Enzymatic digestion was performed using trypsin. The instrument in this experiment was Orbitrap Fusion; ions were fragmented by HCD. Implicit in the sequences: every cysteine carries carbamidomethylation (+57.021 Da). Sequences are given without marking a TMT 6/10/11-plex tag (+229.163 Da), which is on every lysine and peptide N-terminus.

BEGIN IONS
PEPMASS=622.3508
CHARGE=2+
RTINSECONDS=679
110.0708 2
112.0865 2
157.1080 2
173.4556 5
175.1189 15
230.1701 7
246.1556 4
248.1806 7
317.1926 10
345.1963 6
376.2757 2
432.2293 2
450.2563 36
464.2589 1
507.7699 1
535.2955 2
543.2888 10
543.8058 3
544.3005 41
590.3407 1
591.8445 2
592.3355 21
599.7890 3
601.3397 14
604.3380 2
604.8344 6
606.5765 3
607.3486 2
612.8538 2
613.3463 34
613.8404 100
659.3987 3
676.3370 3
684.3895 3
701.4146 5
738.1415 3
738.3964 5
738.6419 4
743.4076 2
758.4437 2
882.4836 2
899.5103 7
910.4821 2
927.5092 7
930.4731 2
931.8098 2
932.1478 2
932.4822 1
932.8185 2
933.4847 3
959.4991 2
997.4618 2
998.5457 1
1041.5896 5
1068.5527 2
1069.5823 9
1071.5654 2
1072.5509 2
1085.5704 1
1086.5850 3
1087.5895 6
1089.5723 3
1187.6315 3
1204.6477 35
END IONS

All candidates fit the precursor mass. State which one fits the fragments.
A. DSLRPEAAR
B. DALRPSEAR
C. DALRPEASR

Option A: DSLRPEAAR.

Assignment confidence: 99%
Interpreted peaks: 613.8404 is precursor-NH3²⁺, 450.2563 is y8²⁺, 613.3463 is precursor-H2O²⁺, 175.1189 is y1, 317.1926 is y3, 543.2888 is y5, 1069.5823 is b8, 927.5092 is b6, 230.1701 is cleaved tag, 899.5103 is y8, 345.1963 is b1, 701.4146 is b4, 1041.5896 is a8, 246.1556 is y2, 684.3895 is b4-NH3, 112.0865 is Imm-R-NH3, 910.4821 is b6-NH3, 535.2955 is b8²⁺, 882.4836 is y8-NH3, 432.2293 is b2, 157.1080 is y1-H2O, 464.2589 is b6²⁺, 998.5457 is b7